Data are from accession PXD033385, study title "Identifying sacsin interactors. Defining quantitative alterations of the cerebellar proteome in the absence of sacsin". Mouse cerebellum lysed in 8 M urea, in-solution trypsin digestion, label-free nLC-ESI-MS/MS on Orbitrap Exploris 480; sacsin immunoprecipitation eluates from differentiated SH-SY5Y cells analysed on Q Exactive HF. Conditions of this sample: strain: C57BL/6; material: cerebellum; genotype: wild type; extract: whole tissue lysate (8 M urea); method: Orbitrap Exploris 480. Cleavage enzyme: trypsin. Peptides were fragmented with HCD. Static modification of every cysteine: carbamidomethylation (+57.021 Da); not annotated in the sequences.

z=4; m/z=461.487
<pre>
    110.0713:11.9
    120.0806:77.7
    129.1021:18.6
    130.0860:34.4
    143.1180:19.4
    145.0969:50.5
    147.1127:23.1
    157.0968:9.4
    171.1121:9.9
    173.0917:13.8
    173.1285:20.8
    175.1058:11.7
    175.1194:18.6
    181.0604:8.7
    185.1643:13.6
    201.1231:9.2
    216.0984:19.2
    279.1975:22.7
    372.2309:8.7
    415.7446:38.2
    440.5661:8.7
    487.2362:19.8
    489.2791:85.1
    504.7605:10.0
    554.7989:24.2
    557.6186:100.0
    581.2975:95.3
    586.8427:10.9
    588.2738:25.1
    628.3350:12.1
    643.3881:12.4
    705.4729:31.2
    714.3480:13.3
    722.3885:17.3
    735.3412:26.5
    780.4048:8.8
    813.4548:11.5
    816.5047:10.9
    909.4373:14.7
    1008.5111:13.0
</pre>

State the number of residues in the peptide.
The peptide has 16 residues.

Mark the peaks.
557.6186 is y14(3+), 581.2975 is y15(3+), 489.2791 is y8(2+), 120.0806 is immonium F, 145.0969 is a2, 415.7446 is y7(2+), 735.3412 is b7, 588.2738 is b6, 554.7989 is y9(2+), 279.1975 is y4(2+), 175.1194 is y1, 173.0917 is b2, 628.3350 is y10(2+), 813.4548 is y7-17, 372.2309 is y6(2+)

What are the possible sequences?
  TASRGDFMFSADRLIR (prob. 0.99)